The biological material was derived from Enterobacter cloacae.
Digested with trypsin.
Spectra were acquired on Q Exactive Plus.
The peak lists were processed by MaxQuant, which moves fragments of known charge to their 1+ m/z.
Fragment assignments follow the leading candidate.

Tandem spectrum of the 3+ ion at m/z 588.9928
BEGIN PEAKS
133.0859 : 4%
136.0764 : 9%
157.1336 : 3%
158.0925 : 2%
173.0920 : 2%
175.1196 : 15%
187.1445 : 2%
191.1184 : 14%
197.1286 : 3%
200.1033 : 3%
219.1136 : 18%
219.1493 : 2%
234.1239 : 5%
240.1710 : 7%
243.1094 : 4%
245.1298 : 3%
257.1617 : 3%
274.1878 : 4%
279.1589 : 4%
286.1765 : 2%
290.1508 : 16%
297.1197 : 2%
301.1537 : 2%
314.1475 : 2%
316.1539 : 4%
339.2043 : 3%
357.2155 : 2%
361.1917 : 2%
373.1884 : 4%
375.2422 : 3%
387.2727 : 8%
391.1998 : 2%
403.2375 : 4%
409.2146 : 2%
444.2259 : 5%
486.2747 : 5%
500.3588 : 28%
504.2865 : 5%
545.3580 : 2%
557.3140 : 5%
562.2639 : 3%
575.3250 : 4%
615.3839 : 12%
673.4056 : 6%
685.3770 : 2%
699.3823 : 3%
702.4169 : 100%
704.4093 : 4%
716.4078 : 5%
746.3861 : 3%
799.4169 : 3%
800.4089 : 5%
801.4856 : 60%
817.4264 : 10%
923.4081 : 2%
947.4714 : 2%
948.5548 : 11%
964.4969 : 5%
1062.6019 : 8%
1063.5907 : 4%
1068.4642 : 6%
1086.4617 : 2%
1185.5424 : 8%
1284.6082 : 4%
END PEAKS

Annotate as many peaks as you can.
y1+ +R: 175.1196
y2+ +V: 274.1878
y3+ +L: 387.2727
y4+ +L: 500.3588
y5+ +D: 615.3839
y6+ +S: 702.4169
y7+ +V: 801.4856
y8+ +F: 948.5548
y9+ +N: 1062.6019
b2+ +FA: 219.1136
b3+ +A: 290.1508
b4+ +L: 403.2375
b5+ +T: 504.2865
b6+ +A: 575.3250
b8+ +QN: 817.4264
b9+ +F: 964.4969
y1-NH3+: 158.0925
y2-NH3+: 257.1617
b5-H2O+: 486.2747
b6-H2O+: 557.3140
b7-H2O+: 685.3770
b8-H2O+: 799.4169
b8-NH3+: 800.4089
b9-NH3+: 947.4714
a2+: 191.1184
a4+: 375.2422
internal-TA: 173.0920
internal-AQ: 200.1033
internal-QN: 243.1094
internal-ALT: 286.1765
internal-TAQ: 301.1537
internal-AQN: 314.1475
internal-SDL: 316.1539
internal-AALT: 357.2155
internal-NFV: 361.1917
y9+ isotope: 1063.5907

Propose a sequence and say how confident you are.
FAALTAQNFVSDLLVR
Chance of being right: 99%

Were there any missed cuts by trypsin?
Missed sites: 0.

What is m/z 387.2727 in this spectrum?
m/z 387.2727: y3+, the last 3 residues (LVR), charge 1+.